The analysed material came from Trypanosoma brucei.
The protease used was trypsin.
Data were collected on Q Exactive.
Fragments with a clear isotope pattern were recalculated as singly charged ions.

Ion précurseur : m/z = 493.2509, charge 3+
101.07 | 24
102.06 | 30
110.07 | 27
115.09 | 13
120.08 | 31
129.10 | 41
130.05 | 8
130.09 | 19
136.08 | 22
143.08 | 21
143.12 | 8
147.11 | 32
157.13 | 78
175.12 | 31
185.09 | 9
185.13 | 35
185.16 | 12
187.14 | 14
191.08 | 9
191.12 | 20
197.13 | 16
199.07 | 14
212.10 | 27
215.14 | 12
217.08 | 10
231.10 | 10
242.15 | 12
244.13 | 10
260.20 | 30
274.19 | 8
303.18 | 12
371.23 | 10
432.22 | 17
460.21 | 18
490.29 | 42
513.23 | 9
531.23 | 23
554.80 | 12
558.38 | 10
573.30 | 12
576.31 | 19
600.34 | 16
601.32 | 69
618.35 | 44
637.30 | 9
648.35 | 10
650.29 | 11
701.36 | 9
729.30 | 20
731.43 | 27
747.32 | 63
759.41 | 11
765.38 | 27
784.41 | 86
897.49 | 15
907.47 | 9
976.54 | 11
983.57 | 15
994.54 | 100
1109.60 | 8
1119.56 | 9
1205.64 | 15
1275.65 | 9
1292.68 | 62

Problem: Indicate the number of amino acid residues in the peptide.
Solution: Peptide length = 13 residues.

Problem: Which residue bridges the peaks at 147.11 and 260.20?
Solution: Peak-to-peak difference 113.09; matches leucine or isoleucine (L/I), residue mass 113.08.

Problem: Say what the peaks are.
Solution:
  101.07 imm. Q
  102.06 imm. E
  129.10 y1-H2O
  130.09 y1-NH3
  147.11 y1
  244.13 b2
  260.20 y2
  371.23 y3-H2O
  460.21 b4
  490.29 y4
  513.23 b5-H2O
  600.34 y5-H2O
  601.32 y5-NH3
  618.35 y5
  729.30 b7-H2O
  731.43 y6
  747.32 b7

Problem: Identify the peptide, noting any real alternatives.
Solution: {"KDSEASEIQTELK": "very high"}